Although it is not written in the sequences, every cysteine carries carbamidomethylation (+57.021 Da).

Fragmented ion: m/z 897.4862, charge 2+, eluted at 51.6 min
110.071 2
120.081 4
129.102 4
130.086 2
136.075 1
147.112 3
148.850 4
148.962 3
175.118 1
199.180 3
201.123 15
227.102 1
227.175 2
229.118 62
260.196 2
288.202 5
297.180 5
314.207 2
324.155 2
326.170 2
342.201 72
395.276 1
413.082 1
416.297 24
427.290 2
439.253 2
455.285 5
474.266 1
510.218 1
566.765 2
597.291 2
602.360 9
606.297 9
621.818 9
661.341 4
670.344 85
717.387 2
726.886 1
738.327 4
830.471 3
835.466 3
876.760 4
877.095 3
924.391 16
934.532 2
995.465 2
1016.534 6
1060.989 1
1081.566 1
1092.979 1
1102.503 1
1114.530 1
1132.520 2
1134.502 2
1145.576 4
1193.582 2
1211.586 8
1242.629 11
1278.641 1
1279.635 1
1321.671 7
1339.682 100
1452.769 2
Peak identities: 147.112 (y1), 416.297 (y3), 602.360 (y5), 717.387 (y6), 830.471 (y7), 1016.534 (y9), 1145.576 (y10), 1242.629 (y11), 621.818 (y11^2), 1339.682 (y12), 670.344 (y12^2), 1452.769 (y13), 726.886 (y13^2), 229.118 (b2), 342.201 (b3), 455.285 (b4), 129.102 (y1-H2O), 130.086 (y1-NH3), 1321.671 (y12-H2O), 661.341 (y12-H2O^2), 201.123 (a2), 314.207 (a3), 427.290 (a4), 199.180 (internal IL-CO), 227.102 (internal PE), 227.175 (internal IL), 324.155 (internal PPE), 510.218 (internal PPEGE)
Peptide matches:
#1 DILIPPEGELDADLRK, confident
PTMs: none
Formula: C79H132N20O27
Intensity explained: 81%
Order not fixed by the main ion series: D1-I2, G8-E9, A12-D13, L14-R15

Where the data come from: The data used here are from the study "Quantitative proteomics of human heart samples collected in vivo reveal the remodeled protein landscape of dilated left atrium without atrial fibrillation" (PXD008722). Organism of origin: Homo sapiens. Experimental condition: material: right atrium biopsy; clinical group: mitral valve regurgitation; fraction: 12. Digestion protease: trypsin. Note that the data were acquired on Q Exactive with HCD fragmentation.